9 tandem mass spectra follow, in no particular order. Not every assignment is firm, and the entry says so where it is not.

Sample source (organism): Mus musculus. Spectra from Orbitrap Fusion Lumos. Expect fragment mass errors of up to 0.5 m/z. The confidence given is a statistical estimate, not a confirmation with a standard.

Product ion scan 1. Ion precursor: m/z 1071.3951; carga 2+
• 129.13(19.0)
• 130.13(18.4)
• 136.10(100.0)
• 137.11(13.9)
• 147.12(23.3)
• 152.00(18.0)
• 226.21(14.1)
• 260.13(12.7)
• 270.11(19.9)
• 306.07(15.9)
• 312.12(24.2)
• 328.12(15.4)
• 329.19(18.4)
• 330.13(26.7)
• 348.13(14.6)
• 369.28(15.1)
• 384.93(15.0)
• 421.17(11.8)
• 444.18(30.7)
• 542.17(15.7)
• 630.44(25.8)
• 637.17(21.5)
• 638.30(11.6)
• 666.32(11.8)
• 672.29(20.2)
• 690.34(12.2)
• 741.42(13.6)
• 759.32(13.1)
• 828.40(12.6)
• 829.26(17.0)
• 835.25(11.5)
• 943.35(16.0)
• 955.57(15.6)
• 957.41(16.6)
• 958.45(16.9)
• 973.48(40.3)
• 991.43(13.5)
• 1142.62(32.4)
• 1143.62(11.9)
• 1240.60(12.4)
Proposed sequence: no peptide assigned

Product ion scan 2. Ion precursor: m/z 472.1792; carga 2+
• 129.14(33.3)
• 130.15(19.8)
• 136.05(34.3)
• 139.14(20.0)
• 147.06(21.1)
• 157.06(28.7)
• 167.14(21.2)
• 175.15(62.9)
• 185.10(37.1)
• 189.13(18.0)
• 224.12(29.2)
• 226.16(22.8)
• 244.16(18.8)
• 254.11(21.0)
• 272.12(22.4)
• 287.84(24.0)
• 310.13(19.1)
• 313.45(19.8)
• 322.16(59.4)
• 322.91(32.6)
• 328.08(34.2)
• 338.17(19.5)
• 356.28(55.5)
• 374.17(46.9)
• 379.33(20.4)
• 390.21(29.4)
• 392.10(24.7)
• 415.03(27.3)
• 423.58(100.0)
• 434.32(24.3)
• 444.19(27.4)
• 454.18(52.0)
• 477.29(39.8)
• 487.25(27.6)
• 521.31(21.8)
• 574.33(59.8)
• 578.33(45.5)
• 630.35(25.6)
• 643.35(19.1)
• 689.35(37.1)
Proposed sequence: SDS(+79.97)PSSQR
Reliability: 0.95
What each peak is:
parent-H3PO4++	423.58
y1 or a2	175.15
y5	574.33
y6-H3PO4++	322.16
y4	477.29
b2-H2O	185.10
y3	390.21
y1-H2O	157.06
y5++	287.84
b3-H3PO4	272.12
y6-H3PO4	643.35

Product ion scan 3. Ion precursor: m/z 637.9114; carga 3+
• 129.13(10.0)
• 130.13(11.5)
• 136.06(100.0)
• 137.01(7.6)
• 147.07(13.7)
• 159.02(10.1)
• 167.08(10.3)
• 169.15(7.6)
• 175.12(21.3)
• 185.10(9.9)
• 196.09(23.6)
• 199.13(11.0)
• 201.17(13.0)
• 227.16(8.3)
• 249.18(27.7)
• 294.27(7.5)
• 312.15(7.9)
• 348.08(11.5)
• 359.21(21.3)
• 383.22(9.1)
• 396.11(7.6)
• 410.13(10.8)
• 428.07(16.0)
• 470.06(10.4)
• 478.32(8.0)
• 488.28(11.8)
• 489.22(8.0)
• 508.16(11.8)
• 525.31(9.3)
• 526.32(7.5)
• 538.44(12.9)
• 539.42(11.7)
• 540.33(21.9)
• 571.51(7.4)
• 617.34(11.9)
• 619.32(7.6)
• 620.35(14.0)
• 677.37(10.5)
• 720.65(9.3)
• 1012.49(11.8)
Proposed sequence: unassigned

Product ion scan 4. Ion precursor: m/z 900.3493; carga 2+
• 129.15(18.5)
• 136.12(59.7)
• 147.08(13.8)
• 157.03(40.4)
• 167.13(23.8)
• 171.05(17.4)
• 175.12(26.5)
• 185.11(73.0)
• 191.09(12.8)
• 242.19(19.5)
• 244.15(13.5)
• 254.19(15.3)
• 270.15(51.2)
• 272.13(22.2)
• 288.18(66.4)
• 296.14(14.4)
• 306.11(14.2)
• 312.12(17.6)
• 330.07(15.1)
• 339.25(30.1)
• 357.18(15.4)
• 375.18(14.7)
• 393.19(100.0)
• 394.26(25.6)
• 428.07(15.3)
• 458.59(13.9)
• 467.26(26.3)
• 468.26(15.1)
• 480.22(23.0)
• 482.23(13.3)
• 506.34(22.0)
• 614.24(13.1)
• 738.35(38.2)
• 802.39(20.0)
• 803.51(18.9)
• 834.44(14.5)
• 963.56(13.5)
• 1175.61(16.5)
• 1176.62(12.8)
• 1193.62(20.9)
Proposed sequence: unassigned

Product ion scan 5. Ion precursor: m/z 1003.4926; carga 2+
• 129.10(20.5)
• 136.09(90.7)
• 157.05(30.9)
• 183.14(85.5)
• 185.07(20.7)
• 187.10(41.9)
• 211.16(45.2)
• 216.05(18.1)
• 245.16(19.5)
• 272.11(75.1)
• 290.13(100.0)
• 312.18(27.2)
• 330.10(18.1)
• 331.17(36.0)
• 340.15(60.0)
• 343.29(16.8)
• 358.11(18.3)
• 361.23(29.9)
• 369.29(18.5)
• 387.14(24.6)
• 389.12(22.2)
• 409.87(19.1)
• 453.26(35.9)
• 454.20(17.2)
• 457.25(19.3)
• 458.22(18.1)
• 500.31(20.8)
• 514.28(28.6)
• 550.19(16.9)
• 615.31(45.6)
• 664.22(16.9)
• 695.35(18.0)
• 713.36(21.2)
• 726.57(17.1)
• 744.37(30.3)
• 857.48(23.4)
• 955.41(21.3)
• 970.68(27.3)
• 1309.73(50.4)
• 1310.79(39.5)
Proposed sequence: SSDVPLPLELLETGGS(+79.97)PSK
Reliability: 0.95
What each peak is:
b3	290.13
b3-H2O	272.11
y13-H3PO4	1309.73
y7-H3PO4	615.31
y13-H3PO4 iso1	1310.79
y3	331.17
b2-H2O	157.05
y8-H3PO4	744.37
a4	361.23
y6-H3PO4	514.28
y10-H3PO4	970.68
y9-H3PO4	857.48
b4	389.12
y9	955.41
y7	713.36
y1-H2O	129.10
y5-H3PO4	457.25
y2-H2O	216.05
y7-H2O or y13-H2O++	695.35

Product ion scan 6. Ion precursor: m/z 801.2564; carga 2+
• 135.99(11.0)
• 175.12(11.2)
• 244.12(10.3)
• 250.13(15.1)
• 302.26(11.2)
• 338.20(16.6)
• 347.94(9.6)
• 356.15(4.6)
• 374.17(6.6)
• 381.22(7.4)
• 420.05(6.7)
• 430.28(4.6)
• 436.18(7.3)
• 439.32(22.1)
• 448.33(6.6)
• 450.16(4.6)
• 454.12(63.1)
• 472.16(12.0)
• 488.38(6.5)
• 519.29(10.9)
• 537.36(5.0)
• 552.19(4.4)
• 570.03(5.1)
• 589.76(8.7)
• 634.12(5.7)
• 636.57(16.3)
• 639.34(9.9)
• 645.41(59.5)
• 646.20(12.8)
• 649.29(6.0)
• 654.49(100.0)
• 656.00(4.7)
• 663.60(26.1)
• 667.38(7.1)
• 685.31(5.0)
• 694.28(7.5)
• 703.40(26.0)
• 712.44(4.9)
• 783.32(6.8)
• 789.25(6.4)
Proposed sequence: not identified

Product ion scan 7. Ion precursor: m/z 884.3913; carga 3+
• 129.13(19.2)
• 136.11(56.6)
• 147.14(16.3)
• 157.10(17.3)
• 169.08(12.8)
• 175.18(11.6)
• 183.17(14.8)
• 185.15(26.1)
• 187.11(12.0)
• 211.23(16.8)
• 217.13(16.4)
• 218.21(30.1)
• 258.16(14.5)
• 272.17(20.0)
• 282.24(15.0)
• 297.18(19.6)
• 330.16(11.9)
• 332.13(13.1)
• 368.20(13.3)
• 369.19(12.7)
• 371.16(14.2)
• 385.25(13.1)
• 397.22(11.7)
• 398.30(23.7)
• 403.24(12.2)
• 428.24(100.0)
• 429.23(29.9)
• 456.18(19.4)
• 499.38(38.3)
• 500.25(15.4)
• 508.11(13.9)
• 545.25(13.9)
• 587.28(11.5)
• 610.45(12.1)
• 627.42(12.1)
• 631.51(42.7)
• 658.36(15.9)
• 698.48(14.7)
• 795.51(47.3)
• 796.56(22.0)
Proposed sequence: no confident match

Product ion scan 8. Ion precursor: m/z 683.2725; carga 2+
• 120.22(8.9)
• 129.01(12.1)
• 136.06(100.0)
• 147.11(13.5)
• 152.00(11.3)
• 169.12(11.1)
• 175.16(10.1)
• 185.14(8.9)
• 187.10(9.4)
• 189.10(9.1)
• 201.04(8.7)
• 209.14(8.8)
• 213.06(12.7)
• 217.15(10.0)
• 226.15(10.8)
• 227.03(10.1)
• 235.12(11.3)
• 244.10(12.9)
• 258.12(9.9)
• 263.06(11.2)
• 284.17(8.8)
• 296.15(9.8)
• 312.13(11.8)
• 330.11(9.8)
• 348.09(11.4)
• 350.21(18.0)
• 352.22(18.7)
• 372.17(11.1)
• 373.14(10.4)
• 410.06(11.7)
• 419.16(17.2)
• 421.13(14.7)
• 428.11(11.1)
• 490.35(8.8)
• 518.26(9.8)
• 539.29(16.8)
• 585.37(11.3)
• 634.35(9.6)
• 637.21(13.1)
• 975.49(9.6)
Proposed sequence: SFS(+79.97)DVLPES(+79.97)PK
Reliability: 0.75
Also possible: S(+79.97)FSDVLPES(+79.97)PK (prob. 0.25)
The site of the modification is ambiguous.
What each peak is (top candidate):
b4-H3PO4	419.16
y5-H3PO4	539.29
y1	147.11
y5	637.21
y2	244.10
y1-H2O	129.01
b2	235.12
y2-H2O	226.15
b2-H2O	217.15
b5-H3PO4	518.26
parent-H3PO4++	634.35
imm(F)	120.22

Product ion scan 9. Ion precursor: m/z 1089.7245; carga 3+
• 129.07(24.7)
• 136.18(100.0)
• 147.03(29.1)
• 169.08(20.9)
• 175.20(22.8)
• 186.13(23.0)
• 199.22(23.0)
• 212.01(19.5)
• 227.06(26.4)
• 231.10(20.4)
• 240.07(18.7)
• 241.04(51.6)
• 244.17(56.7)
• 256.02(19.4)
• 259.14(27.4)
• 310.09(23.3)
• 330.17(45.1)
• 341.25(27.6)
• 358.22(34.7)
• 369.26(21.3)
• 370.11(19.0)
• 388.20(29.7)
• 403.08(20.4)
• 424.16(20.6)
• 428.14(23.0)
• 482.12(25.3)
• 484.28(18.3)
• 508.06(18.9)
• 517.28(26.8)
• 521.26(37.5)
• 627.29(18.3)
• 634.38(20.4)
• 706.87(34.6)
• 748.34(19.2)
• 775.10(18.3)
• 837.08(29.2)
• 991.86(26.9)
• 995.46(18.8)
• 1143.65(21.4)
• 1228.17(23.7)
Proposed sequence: unassigned